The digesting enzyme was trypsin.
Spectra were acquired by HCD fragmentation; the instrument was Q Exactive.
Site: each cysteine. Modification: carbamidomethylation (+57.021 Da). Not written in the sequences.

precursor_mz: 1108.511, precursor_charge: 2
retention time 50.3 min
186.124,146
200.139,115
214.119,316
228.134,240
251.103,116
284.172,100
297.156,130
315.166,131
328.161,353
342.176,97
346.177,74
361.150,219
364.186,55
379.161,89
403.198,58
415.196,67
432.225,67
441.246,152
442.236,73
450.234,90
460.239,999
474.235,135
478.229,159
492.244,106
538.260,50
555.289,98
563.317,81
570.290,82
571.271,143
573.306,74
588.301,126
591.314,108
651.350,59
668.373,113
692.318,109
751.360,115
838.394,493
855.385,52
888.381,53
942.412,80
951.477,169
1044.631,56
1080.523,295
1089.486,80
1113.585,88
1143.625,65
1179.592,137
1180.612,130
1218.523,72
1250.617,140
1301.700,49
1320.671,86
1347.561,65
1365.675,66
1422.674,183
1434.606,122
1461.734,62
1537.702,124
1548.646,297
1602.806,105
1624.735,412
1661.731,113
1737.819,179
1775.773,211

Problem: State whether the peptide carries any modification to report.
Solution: No modifications to list.

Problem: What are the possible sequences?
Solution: NVNININSEEFSYCFTHK - 0.99

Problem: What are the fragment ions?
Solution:
284.17  y(2) +HK
692.32  y(5) +CFT
855.39  y(6) +Y
942.41  y(7) +S
1089.49  y(8) +F
1218.52  y(9) +E
1347.56  y(10) +E
1434.61  y(11) +S
1548.65  y(12) +N
1661.73  y(13) +I
1775.77  y(14) +N
888.38  y(14)++
214.12  b(2) +NV
328.16  b(3) +N
441.25  b(4) +I
555.29  b(5) +N
668.37  b(6) +I
538.26  b(5)-NH3
651.35  b(6)-NH3
186.12  a(2)
297.16  int(INS-H2O)
315.17  int(INS)
342.18  int(NIN)